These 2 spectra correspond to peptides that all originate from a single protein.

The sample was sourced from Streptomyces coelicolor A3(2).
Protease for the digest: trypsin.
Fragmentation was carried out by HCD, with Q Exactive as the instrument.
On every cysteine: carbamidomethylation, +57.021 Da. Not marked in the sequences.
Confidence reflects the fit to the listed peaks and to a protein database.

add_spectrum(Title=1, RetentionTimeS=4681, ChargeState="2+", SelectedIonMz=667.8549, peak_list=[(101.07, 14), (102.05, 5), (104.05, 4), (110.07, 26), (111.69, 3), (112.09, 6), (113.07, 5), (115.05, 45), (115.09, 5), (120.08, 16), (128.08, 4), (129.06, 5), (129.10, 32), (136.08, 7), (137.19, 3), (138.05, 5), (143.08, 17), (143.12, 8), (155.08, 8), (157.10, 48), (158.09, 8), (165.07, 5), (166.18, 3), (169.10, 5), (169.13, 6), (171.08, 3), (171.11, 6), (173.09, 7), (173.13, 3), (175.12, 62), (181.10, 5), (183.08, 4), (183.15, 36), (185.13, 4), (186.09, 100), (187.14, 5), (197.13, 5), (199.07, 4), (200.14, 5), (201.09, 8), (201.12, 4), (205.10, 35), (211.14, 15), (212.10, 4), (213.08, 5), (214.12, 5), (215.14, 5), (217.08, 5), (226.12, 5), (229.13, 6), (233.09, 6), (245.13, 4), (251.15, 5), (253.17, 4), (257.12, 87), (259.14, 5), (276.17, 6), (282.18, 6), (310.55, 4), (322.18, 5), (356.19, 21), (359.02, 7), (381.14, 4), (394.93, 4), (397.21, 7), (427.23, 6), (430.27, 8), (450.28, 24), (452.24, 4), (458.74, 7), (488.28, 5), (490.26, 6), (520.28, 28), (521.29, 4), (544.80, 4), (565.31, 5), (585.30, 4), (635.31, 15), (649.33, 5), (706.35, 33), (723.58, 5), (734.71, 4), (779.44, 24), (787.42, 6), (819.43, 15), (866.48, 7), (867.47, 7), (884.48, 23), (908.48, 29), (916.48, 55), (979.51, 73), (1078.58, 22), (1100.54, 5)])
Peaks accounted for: 175.12 is y1 +R | 322.18 is y2 +F | 450.28 is y3 +K | 565.31 is y4 +D | 779.44 is y6 +LT | 908.48 is y7 +E | 979.51 is y8 +A | 490.26 is y8^2 | 1078.58 is y9 +V | 115.05 is b1 +[+43.0058]-A | 186.09 is b2 +A | 257.12 is b3 +A | 356.19 is b4 +V | 427.23 is b5 +A | 649.33 is y5-17 | 158.09 is a2 | 229.13 is a3 | 115.09 is internal AA-28 | 143.08 is internal AA | 143.12 is internal AV-28 | 171.11 is internal AV | 173.09 is internal AE-28 | 183.08 is internal AE-18 | 187.14 is internal LT-28 | 197.13 is internal LT-18 | 199.07 is internal TD-18 | 201.09 is internal AE | 215.14 is internal LT | 217.08 is internal TD | 102.05 is imm(E) | 112.09 is imm(R-17) | 120.08 is imm(F)
Peptide call: [+43.0058]-AAAVAELTDKFR [0.85]

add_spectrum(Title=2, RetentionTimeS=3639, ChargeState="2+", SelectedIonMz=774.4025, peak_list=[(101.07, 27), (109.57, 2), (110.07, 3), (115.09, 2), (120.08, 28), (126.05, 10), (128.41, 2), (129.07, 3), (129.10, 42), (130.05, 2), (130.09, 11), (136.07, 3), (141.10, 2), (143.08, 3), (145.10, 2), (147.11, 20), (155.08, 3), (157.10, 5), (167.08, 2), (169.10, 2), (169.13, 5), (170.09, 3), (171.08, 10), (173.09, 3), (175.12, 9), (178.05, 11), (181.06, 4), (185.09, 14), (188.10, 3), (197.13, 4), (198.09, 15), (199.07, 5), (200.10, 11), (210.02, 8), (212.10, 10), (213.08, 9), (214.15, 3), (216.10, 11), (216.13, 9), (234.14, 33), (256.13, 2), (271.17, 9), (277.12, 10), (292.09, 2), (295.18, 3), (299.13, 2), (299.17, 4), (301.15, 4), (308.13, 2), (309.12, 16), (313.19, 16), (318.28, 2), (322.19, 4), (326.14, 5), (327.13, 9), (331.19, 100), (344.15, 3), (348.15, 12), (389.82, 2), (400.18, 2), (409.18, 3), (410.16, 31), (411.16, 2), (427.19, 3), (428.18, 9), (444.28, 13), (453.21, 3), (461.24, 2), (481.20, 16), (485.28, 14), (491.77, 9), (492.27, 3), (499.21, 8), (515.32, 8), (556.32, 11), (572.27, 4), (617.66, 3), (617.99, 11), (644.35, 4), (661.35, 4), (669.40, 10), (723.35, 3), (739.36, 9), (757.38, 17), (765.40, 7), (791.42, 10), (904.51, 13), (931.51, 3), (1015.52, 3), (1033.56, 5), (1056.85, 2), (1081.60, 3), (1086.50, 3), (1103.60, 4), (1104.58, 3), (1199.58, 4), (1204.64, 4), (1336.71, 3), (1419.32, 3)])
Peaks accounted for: 147.11 is y1 +K | 234.14 is y2 +S | 331.19 is y3 +P | 444.28 is y4 +L | 515.32 is y5 +A | 644.35 is y6 +Q[+0.9840] | 791.42 is y7 +F | 904.51 is y8 +L | 1103.60 is y10 +AQ | 1204.64 is y11 +T | 216.10 is b2 +QS | 344.15 is b3 +Q | 757.38 is b7 | 129.10 is y1-18 | 130.09 is y1-17 | 216.13 is y2-18 | 313.19 is y3-18 | 198.09 is b2-18 | 199.07 is b2-17 | 326.14 is b3-18 | 327.13 is b3-17 | 427.19 is b4-18 | 428.18 is b4-17 | 499.21 is b5-17 | 739.36 is b7-18 | 101.07 is a1 | 188.10 is a2 | 145.10 is internal TA-28 | 155.08 is internal TA-18 | 157.10 is internal PS-28 | 167.08 is internal PS-18 | 173.09 is internal TA | 185.09 is internal PS | 200.10 is internal AQ | 277.12 is internal FQ[+0.9840] | 301.15 is internal QTA | 348.15 is internal FQ[+0.9840]A | 461.24 is internal LFQ[+0.9840]A | 120.08 is imm(F)
Peptide call: QSQTAQLFQ[+0.9840]ALPSK [0.99]

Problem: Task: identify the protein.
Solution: Large ribosomal subunit protein uL10 (rplJ, P41103).

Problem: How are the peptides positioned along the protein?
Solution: AAAVAELTDKFR (7-18), QSQTAQLFQALPSK (144-157).

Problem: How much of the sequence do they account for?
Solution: 15% coverage, from 26 of 176 residues.